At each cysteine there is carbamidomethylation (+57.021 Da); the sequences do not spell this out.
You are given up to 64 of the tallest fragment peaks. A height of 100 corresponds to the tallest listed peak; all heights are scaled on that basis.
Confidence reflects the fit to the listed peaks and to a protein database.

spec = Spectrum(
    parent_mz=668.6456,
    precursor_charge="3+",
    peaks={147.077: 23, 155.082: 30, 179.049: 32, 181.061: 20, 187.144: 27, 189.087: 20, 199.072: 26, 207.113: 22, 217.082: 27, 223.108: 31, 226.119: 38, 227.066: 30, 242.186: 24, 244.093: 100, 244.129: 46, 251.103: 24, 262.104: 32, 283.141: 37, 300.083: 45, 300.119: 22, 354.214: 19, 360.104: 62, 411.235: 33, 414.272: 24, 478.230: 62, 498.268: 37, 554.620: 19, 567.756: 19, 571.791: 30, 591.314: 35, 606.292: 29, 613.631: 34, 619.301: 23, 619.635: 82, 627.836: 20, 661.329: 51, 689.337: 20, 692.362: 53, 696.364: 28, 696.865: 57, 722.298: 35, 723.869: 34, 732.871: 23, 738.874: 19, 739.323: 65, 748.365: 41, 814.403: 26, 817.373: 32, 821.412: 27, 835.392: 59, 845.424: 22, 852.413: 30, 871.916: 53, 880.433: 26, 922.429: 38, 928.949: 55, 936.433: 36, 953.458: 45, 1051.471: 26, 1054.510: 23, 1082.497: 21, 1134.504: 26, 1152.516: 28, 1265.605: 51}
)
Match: GPQKSYSSSETLKAYDQD
Assignment confidence: 99%
Chemical formula: C85H130N22O34 | Monoisotopic mass: 2002.9120 Da | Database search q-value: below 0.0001 | Protein's organism: Mus musculus | Neutral mass: 2002.915 Da | Stretches of unproven order: G1-P2, K13-A14, Q17-D18
Assigned peaks: 262.104 = y(2); 739.323 = y(6); 852.413 = y(7); 953.458 = y(8); 1082.497 = y(9); 155.082 = b(2); 283.141 = b(3); 411.235 = b(4); 498.268 = b(5); 661.329 = b(6); 748.365 = b(7); 835.392 = b(8); 922.429 = b(9); 1051.471 = b(10); 1152.516 = b(11); 1265.605 = b(12); 732.871 = b(14)(2+); 814.403 = b(15)(2+); 871.916 = b(16)(2+); 244.093 = y(2)-H2O; 360.104 = y(3)-NH3; 722.298 = y(6)-NH3; 936.433 = y(8)-NH3; 1134.504 = b(11)-H2O; 567.756 = b(11)-H2O(2+); 723.869 = b(14)-H2O(2+); 189.087 = int. SE-CO; 199.072 = int. SE-H2O; 217.082 = int. SE; 223.108 = int. SY-CO; 226.119 = int. PQ; 242.186 = int. LK; 251.103 = int. SY; 354.214 = int. PQK; 414.272 = int. TLKA; 478.230 = int. KAYD

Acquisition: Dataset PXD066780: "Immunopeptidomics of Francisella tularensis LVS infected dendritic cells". Which protease was used? None; the peptides were measured undigested. Measured on Q Exactive.